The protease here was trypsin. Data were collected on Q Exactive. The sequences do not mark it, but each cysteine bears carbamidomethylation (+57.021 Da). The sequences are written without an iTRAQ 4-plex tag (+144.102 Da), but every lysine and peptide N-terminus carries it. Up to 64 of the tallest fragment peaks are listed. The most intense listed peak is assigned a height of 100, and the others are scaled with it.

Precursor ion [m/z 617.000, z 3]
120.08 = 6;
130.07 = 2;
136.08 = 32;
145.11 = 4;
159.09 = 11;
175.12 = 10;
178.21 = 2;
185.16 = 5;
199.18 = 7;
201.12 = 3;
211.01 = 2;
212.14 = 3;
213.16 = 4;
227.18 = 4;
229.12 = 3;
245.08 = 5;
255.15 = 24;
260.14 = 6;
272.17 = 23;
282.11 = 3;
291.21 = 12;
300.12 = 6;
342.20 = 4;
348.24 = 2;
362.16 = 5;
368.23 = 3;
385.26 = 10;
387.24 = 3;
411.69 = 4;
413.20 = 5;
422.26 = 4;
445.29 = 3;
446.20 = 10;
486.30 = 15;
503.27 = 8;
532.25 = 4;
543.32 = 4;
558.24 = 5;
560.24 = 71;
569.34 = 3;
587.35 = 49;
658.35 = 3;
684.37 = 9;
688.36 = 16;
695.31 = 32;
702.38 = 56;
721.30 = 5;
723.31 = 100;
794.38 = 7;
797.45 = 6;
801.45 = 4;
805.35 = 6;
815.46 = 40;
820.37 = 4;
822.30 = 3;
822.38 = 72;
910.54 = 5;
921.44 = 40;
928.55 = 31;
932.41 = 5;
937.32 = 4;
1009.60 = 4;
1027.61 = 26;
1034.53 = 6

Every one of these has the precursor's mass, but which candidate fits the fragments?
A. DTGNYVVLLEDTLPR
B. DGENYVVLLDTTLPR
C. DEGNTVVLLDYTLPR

B. Matched b and y fragment ions: 8 for A, 16 for B and 7 for C.

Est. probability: 99%
Fragment annotation: 175.12 is y1, 272.17 is y2, 385.26 is y3, 486.30 is y4, 587.35 is y5, 702.38 is y6, 815.46 is y7, 928.55 is y8, 1027.61 is y9, 260.14 is b1, 446.20 is b3, 560.24 is b4, 723.31 is b5, 822.38 is b6, 921.44 is b7, 1034.53 is b8, 255.15 is y2-NH3, 368.23 is y3-NH3, 569.34 is y5-H2O, 684.37 is y6-H2O, 797.45 is y7-H2O, 910.54 is y8-H2O, 1009.60 is y9-H2O, 805.35 is b6-NH3, 532.25 is a4, 695.31 is a5, 794.38 is a6, 185.16 is internal VL-CO, 199.18 is internal LL-CO, 201.12 is internal LD-CO, 213.16 is internal VL, 227.18 is internal LL, 229.12 is internal LD, 342.20 is internal LLD, 136.08 is Y immonium, 145.11 is cleaved tag